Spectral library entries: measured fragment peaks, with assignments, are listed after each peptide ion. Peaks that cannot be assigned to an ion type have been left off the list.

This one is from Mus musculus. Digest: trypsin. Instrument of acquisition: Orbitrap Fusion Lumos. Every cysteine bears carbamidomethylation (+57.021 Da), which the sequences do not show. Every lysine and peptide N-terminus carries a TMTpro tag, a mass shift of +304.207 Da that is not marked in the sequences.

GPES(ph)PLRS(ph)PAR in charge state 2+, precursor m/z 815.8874
112.087 / 11 (Imm-R-NH3)
158.092 / 7 (y1-NH3)
175.119 / 40 (y1)
305.214 / 40 (intact tag)
325.198 / 17 (y3-H2O)
343.208 / 56 (y3)
362.236 / 43 (b1)
412.230 / 29 (y4-H3PO4)
492.197 / 11 (y4-H2O)
512.299 / 10 (b7-H3PO4 2+)
588.330 / 27 (b3)
595.797 / 8 (b8-H3PO4 2+)
657.352 / 80 (b4-H3PO4)
766.898 / 100 (p-H3PO4 2+)
778.468 / 51 (y7-H3PO4)
945.467 / 16 (y8-H3PO4)
1023.588 / 15 (b7-H3PO4)
1121.571 / 8 (b7)
Conf.: 99%